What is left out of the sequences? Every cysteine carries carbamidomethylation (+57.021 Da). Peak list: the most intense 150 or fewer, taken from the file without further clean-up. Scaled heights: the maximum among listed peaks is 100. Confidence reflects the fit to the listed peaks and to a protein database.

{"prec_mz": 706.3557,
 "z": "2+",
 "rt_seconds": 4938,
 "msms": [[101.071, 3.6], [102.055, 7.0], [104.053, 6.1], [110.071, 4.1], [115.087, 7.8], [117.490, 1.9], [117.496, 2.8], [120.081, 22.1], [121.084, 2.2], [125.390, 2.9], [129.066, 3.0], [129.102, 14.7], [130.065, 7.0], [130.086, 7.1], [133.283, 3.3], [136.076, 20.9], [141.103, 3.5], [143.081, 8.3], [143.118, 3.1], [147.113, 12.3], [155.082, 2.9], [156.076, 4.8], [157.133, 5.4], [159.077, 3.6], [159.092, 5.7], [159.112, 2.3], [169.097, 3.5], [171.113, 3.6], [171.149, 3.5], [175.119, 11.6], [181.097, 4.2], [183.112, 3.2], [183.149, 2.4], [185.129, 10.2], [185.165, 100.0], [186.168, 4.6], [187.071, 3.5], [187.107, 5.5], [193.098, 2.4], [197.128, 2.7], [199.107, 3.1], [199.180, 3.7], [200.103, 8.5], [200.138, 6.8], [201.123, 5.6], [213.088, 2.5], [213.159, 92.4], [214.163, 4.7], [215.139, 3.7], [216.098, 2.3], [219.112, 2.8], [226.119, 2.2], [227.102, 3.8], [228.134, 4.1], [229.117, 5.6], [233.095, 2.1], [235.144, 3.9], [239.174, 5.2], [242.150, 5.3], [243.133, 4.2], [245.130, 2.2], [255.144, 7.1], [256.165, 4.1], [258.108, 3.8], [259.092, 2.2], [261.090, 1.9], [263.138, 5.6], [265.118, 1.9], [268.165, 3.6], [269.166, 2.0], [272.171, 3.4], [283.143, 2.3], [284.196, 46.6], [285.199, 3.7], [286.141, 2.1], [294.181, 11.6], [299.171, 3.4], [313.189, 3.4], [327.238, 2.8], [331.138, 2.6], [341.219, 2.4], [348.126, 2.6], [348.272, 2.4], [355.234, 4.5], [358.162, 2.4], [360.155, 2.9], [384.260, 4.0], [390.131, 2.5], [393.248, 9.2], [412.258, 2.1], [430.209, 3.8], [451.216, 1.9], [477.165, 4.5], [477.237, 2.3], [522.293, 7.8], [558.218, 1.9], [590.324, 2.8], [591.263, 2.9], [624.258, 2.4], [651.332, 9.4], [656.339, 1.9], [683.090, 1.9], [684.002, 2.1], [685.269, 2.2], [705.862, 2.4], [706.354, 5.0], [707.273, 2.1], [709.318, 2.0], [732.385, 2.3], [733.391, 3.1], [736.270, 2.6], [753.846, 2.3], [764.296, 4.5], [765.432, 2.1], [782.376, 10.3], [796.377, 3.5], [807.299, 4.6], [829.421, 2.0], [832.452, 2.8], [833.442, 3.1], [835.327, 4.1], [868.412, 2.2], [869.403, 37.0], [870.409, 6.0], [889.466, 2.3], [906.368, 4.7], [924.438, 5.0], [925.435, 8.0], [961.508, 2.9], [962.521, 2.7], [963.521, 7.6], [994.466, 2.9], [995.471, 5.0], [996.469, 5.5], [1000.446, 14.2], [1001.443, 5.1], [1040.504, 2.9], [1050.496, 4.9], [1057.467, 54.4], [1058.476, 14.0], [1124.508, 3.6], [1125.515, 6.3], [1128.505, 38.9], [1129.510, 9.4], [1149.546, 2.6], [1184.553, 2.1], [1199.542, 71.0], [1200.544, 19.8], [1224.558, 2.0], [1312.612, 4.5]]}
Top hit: VLAAGMSMEEVFK
Probability: 90%
Lower-ranked matches: none
Elemental formula: C62H102N14O19S2; Calculated monoisotopic mass: 1410.6887 Da; Mass error: +5.8 ppm; Matched intensity: 68%; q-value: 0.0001; Stretches of unproven order: none
Matched peaks: 185.165 a2 | 213.159 b2 | 1199.542 y11 | 1057.467 y9 | 284.196 b3 | 1128.505 y10 | 869.403 y7 | 120.081 immonium F | 1200.544 y11 isotope | 129.102 y1-H2O | 1000.446 y8 | 1058.476 y9 isotope | 147.113 y1 | 294.181 y2 | 782.376 y6 | 185.129 internal LA | 651.332 y5 | 1129.510 y10 isotope | 393.248 y3 | 200.103 internal AAG | 143.081 internal AA | 115.087 internal AA-CO | 522.293 y4 | 130.086 y1-NH3 | 102.055 immonium E | 104.053 immonium M | 870.409 y7 isotope | 201.123 internal EV-CO | 229.117 internal EV | 157.133 internal LA-CO | 1001.443 y8 isotope | 706.354 parent^2 | 214.163 b2 isotope | 186.168 a2 isotope | 355.234 b4 | 477.165 internal SMEE | 1312.612 y12 | 256.165 internal LAA | 384.260 a5 | 285.199 b3 isotope | 101.071 internal AG-CO | 313.189 internal LAAG | 129.066 internal AG | 591.263 y11-H2O^2 | 327.238 a4 | 390.131 internal MEE | 358.162 internal EEV | 121.084 immonium F isotope | 259.092 internal EE | 412.258 b5 | 233.095 internal ME-CO | 261.090 internal ME

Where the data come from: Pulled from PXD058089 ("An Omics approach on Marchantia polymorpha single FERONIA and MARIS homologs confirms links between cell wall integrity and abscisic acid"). Sample organism: Marchantia polymorpha. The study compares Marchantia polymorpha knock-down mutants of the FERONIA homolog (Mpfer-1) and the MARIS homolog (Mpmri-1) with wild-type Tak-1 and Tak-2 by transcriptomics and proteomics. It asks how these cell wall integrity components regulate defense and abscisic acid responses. Sample conditions: run type: fraction series; material: thallus with rhizoids; pooled conditions: Tak-1, Tak-2, Mpfer-1, Mpmri-1; extract: strong cation exchange fractionation; fraction: SCX fraction 7. Protease for the digest: trypsin. The measurements used Q Exactive Plus as the mass spectrometer and HCD for fragmentation.